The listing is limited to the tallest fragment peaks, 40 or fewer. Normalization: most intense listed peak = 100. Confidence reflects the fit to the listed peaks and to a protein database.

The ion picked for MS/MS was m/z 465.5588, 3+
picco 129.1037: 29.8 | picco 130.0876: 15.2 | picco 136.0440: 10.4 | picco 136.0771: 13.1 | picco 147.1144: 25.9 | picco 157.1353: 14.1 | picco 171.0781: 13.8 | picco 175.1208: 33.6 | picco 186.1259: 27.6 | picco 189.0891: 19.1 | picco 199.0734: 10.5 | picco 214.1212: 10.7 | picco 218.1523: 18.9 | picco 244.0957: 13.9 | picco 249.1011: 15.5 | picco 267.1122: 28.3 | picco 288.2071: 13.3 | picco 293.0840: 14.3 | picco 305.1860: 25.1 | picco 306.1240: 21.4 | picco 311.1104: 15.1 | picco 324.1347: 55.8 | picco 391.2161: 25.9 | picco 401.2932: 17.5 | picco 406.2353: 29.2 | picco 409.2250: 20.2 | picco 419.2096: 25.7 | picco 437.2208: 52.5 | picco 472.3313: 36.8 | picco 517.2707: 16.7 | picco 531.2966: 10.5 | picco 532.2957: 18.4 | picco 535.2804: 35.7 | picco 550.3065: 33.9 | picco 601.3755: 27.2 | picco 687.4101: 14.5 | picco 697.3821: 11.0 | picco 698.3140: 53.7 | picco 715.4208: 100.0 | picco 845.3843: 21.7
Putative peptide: EHGLIFM[Dioxidation]ETSAK [90%]
PTMs: dioxidation on M7 | Formula: C60H95N15O21S | Mass error: -0.1 ppm | Intensity explained: 62% | Cleavages seen: 10 of 11 | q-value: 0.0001 | Observed mass: 1393.655 Da | Residues the ladder does not order: E1-H2
Assignments:
ion	m/z
b3	324.1347
y6	698.3140
b4	437.2208
y5	535.2804
b5	550.3065
y1-H2O	129.1037
y4	406.2353
b2	267.1122
y1	147.1144
b4-H2O	419.2096
y3	305.1860
y7	845.3843
b3-H2O	306.1240
a4	409.2250
internal TS	189.0891
y2	218.1523
b5-H2O	532.2957
y5-H2O	517.2707
b2-H2O	249.1011
y1-NH3	130.0876
internal FM[Dioxidation]	311.1104
internal M[Dioxidation]E	293.0840
internal TS-H2O	171.0781
b6	697.3821

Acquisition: The sample is from Sus scrofa. The proteins had been digested by trypsin. Instrument of acquisition: Orbitrap Fusion.